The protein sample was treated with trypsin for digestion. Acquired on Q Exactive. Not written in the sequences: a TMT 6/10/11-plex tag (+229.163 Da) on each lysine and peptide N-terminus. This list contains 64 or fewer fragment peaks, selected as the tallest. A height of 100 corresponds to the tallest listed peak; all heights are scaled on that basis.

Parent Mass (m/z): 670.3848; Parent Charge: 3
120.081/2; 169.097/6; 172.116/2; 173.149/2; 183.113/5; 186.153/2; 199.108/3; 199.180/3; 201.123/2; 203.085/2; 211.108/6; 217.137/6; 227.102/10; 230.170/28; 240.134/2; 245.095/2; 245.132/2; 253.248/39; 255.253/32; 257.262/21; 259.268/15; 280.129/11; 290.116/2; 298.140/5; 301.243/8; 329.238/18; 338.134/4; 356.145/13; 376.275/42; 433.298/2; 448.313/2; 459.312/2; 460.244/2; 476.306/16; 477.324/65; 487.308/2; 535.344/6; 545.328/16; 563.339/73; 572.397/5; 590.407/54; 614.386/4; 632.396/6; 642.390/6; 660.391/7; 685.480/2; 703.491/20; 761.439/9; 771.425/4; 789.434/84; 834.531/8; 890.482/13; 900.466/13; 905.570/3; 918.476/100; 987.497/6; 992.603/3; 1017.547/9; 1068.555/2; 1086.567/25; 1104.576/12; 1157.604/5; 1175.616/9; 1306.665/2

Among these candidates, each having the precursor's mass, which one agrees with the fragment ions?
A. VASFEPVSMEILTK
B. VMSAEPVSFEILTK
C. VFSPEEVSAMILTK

Candidate C. In terms of matched b and y ions, the counts are 7 for A, 6 for B and 17 for C.

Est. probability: 99%
Annotation: 376.275 y1 | 477.324 y2 | 590.407 y3 | 703.491 y4 | 834.531 y5 | 905.570 y6 | 992.603 y7 | 329.238 b1 | 476.306 b2 | 563.339 b3 | 660.391 b4 | 789.434 b5 | 918.476 b6 | 1017.547 b7 | 1104.576 b8 | 1175.616 b9 | 1306.665 b10 | 459.312 y2-H2O | 572.397 y3-H2O | 685.480 y4-H2O | 545.328 b3-H2O | 771.425 b5-H2O | 900.466 b6-H2O | 1086.567 b8-H2O | 1157.604 b9-H2O | 301.243 a1 | 448.313 a2 | 535.344 a3 | 632.396 a4 | 761.439 a5 | 890.482 a6 | 199.108 int(PE-CO) | 203.085 int(AM) | 217.137 int(MI-CO) | 227.102 int(PE) | 245.132 int(MI) | 290.116 int(SAM) | 338.134 int(PEE-H2O) | 356.145 int(PEE) | 120.081 Imm-F | 230.170 tag ion